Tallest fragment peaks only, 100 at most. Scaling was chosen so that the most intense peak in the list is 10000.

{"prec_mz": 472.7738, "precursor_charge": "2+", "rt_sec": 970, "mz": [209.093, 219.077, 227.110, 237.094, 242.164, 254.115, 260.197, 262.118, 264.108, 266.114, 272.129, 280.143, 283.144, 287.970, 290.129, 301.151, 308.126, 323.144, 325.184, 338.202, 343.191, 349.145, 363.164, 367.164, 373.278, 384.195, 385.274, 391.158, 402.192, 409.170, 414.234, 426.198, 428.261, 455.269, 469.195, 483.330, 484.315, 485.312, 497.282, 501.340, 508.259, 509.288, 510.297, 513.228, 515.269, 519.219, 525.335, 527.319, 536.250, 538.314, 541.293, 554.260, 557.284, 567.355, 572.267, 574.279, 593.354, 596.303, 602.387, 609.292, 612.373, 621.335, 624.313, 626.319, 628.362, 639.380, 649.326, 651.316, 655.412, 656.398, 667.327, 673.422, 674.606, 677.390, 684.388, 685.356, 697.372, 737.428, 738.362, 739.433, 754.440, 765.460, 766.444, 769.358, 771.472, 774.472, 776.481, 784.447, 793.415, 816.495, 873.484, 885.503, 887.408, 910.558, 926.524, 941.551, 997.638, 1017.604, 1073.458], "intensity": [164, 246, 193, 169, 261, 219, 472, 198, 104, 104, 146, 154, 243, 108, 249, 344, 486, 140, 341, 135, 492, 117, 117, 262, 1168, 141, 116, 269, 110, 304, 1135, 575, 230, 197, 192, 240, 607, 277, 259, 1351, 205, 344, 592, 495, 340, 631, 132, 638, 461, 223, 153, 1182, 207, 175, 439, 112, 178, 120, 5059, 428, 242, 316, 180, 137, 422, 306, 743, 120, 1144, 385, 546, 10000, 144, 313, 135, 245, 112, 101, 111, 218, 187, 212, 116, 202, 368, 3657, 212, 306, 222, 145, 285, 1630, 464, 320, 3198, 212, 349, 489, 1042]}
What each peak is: 254.115 (b2-H2O) | 260.197 (y2) | 301.151 (internal ATQ) | 373.278 (y3) | 414.234 (internal ATQL) | 426.198 (b4-H2O) | 483.330 (y4-H2O) | 484.315 (y4-NH3) | 501.340 (y4) | 554.260 (b5-H2O) | 572.267 (b5) | 602.387 (y5) | 655.412 (y6-H2O) | 656.398 (y6-NH3) | 673.422 (y6) | 685.356 (b6) | 774.472 (y7)
Proposed sequence: [Acetyl]-QTATQLLK (probable, 90%)
PTMs: acetylation on the N-terminus | Error: -0.8 ppm | Matched intensity: 52% | Bonds covered: 6 of 7 | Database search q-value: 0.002 | Protein match: Large ribosomal subunit protein eL8 (RPL7A, P62424) | Residues: 90-97 | Species: Homo sapiens | Neutral mass: 943.533 Da | Residues the ladder does not order: L7-K8

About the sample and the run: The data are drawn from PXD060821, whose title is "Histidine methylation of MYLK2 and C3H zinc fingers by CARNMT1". Species listed for the study: Caenorhabditis elegans and Homo sapiens. Experimental condition: strain: Flp-In T-REx 293 (HEK293-derived). The digesting enzyme was trypsin. The peptides were measured on timsTOF Pro.